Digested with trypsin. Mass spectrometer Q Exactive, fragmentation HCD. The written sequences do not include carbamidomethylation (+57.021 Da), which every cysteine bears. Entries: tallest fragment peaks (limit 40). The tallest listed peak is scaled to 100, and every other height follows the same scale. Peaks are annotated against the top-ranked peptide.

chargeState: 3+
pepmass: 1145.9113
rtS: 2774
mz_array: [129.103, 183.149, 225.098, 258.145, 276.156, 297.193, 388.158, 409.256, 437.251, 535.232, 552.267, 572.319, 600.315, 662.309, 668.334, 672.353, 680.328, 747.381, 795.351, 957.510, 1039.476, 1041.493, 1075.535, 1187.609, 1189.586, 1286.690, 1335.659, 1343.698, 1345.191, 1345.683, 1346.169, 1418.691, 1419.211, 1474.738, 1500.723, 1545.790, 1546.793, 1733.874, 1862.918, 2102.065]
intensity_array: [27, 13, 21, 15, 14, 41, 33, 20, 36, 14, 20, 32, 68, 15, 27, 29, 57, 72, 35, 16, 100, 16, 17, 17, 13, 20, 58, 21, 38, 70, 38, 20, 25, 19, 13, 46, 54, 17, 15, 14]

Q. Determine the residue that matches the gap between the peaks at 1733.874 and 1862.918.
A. Observed difference: 129.044. Matching residue: glutamate (E). Residue mass: 129.043.

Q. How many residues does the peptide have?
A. A total of 30 residues.

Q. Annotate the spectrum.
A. y2 at 276.156, y4 at 552.267, y5 at 680.328, y6 at 795.351, y8 at 1039.476, y11 at 1335.659, y11++ at 668.334, y13 at 1545.790, y15 at 1733.874, y16 at 1862.918, y19++ at 1075.535, y21++ at 1189.586, y24++ at 1345.191, b4 at 437.251, b5 at 600.315, b6 at 747.381, b8 at 957.510, b10 at 1187.609, b11 at 1286.690, b12 at 1343.698, b12++ at 672.353, b13 at 1474.738, y1-H2O at 129.103, y2-H2O at 258.145, y5-H2O at 662.309, a4 at 409.256, a5 at 572.319, int SH at 225.098, int PAK at 297.193, int SHYF at 535.232, y24++ iso1 at 1345.683, y13 iso1 at 1546.793

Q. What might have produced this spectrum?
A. {"IVSHYFPLTEVGMVETSPLPAKPFN[Deamidated]QFEEK": 0.95}

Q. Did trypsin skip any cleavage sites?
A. Count: 0.

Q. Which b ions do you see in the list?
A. b4, b5, b6, b8, b10, b11, b12 and b13.

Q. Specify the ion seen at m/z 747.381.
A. m/z 747.381 represents b6, namely the first 6 residues (IVSHYF), charge 1+.

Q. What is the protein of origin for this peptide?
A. Gap junction alpha-8 protein (GJA8, P48165), residues 274 to 303.